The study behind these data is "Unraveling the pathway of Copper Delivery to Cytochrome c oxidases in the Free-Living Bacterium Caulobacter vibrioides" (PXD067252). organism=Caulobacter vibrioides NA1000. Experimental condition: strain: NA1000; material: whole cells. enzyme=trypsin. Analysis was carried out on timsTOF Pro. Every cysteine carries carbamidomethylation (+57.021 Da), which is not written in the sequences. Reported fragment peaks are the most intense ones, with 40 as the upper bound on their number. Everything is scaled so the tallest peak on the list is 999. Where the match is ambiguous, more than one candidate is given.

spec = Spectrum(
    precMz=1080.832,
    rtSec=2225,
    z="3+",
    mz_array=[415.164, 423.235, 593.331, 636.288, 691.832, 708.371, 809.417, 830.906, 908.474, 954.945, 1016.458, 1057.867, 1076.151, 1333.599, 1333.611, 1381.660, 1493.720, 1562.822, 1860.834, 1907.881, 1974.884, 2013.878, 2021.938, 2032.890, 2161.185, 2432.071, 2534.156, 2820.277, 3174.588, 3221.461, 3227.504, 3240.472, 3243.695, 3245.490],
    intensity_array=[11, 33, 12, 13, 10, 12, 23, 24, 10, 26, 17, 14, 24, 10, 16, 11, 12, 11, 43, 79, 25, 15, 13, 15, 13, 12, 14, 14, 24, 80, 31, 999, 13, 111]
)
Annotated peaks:
m/z 423.24: y3
m/z 593.33: y5
m/z 708.37: y6
m/z 809.42: y7
m/z 908.47: y8
m/z 1493.72: y14
m/z 1907.88: y18
m/z 2021.94: y19
m/z 636.29: b5
m/z 1333.60: b12
m/z 1860.83: b17
m/z 1974.88: b18
m/z 1016.46: b19(2+)
m/z 2432.07: b23
m/z 2013.88: b19-H2O
m/z 3240.47: parent
Sequence: GYCVRPASQEANPGMELNGGDEVTDAVFTR
Conf.: 90%
Not ruled out: nothing close
Formula: C135H210N40O49S2
Monoisotopic mass: 3239.4612 Da
Explained intensity: 74%
Bonds covered: 12 of 29
Source protein: Lipoprotein (CCNA_03168, A0A0H3CE45)
Residues: 212-241
Stretches of unproven order: G1-R5, P6-A11, P13-E16, G20-E22, A26-V27, F28-R30